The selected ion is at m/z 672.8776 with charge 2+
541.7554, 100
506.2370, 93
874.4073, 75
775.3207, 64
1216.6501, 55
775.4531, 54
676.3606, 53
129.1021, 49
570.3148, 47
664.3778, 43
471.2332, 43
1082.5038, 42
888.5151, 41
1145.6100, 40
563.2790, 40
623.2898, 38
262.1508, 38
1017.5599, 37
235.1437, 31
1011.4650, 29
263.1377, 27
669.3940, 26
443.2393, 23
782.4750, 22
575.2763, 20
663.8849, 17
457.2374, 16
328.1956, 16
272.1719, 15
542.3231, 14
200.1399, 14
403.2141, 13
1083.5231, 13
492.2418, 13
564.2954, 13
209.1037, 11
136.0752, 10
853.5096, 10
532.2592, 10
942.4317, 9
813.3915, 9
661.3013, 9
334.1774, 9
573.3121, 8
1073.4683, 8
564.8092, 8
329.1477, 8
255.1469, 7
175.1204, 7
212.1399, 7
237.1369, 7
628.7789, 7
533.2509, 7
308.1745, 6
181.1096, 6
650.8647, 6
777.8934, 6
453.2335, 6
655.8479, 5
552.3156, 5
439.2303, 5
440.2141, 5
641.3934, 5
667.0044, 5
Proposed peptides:
  KAQEIVIATESR	firm
PTMs: none
Calculated mass: 1343.7409 Da
Precursor mass error: -0.2 ppm
Backbone bonds with an ion: 9 of 11
Organism: Schizosaccharomyces pombe
Neutral mass: 1343.741 Da
Residues the ladder does not order: I5-V6, T9-E10
Identified fragments:
541.7554, 100 = ?
506.2370, 93 = ?
874.4073, 75 = ?
775.3207, 64 = ?
1216.6501, 55 = y11
775.4531, 54 = ?
676.3606, 53 = y6
129.1021, 49 = ?
570.3148, 47 = ?
664.3778, 43 = ?
471.2332, 43 = ?
1082.5038, 42 = ?
888.5151, 41 = y8
1145.6100, 40 = y10
563.2790, 40 = y5
623.2898, 38 = ?
262.1508, 38 = y2
1017.5599, 37 = y9
235.1437, 31 = ?
1011.4650, 29 = ?
263.1377, 27 = ?
669.3940, 26 = b6
443.2393, 23 = ?
782.4750, 22 = b7
575.2763, 20 = ?
663.8849, 17 = ?
457.2374, 16 = b4
328.1956, 16 = b3
272.1719, 15 = ?
542.3231, 14 = ?
200.1399, 14 = b2
403.2141, 13 = ?
1083.5231, 13 = ?
492.2418, 13 = y4
564.2954, 13 = ?
209.1037, 11 = ?
136.0752, 10 = ?
853.5096, 10 = b8
532.2592, 10 = ?
942.4317, 9 = ?
813.3915, 9 = ?
661.3013, 9 = ?
334.1774, 9 = ?
573.3121, 8 = y10(2+)
1073.4683, 8 = ?
564.8092, 8 = ?
329.1477, 8 = AQE internal
255.1469, 7 = ?
175.1204, 7 = y1
212.1399, 7 = ?
237.1369, 7 = ?
628.7789, 7 = ?
533.2509, 7 = ?
308.1745, 6 = ?
181.1096, 6 = ?
650.8647, 6 = ?
777.8934, 6 = ?
453.2335, 6 = ?
655.8479, 5 = ?
552.3156, 5 = b5-H2O
439.2303, 5 = b4-H2O
440.2141, 5 = b4-NH3
641.3934, 5 = a6
667.0044, 5 = ?

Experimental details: Biological source: Schizosaccharomyces pombe. The study asks which proteins associate with the essential fission yeast G-patch protein Cwf28, to place it within the spliceosome. Native Cwf28-containing complexes were isolated by tandem affinity purification from a TAP-tagged strain and identified by LC-MS/MS. Two biological replicates were each measured in technical duplicate, with no control pulldown. Recorded for this sample: strain: h- cwf28-TAP::KanMX4; genotype: Cwf28 C-terminally TAP-tagged; material: tandem affinity purification eluate from cells; treatment: bait: Cwf28-TAP; medium: YE + 5S, 32 °C; extract: tandem affinity purification, tryptic digest. Proteins were subjected to digestion with trypsin. MS2 spectra: HCD, acquired on LTQ Orbitrap Elite.